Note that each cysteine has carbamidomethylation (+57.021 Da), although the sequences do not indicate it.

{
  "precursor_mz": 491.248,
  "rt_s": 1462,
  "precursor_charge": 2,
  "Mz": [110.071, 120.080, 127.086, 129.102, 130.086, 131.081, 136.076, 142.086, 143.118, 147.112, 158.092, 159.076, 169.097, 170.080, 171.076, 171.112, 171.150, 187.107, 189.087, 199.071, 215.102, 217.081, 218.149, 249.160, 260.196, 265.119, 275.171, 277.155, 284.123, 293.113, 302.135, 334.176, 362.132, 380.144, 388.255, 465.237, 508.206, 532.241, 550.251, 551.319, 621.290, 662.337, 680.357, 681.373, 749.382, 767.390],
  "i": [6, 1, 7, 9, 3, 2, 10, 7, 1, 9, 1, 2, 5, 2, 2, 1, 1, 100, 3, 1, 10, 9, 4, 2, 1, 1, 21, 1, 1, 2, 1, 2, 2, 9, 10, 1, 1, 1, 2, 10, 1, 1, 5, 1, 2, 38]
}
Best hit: DVSEYIGAK
Match confidence: confident
Theoretical neutral mass: 980.4815 Da
Order not fixed by the main ion series: D1-V2
Fragment matches:
a2: 187.107
y7: 767.390
y3: 275.171
b2: 215.102
y5: 551.319
y4: 388.255
immonium Y: 136.076
internal SEY: 380.144
y1-H2O: 129.102
internal SE: 217.081
y1: 147.112
y6: 680.357
y2: 218.149
y1-NH3: 130.086
internal SE-CO: 189.087
internal YIG: 334.176
internal EY: 293.113
internal YI-CO: 249.160
internal SEY-H2O: 362.132
y7-H2O: 749.382
internal IG-CO: 143.118
internal IG: 171.112
b3-H2O: 284.123
internal SE-H2O: 199.071
b3: 302.135
internal YI: 277.155
internal EY-CO: 265.119

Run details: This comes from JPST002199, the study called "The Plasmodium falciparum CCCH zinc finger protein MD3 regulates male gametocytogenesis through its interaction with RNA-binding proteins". The study asks how the CCCH zinc finger protein MD3 controls male gametocyte development in Plasmodium falciparum. Proximity labelling (BioID) of MD3 in gametocytes, followed by mass spectrometry of the biotinylated proteins, was used to map its interaction network. Sample details: organism: Plasmodium falciparum. Cleaved with trypsin. Dissociation method: HCD.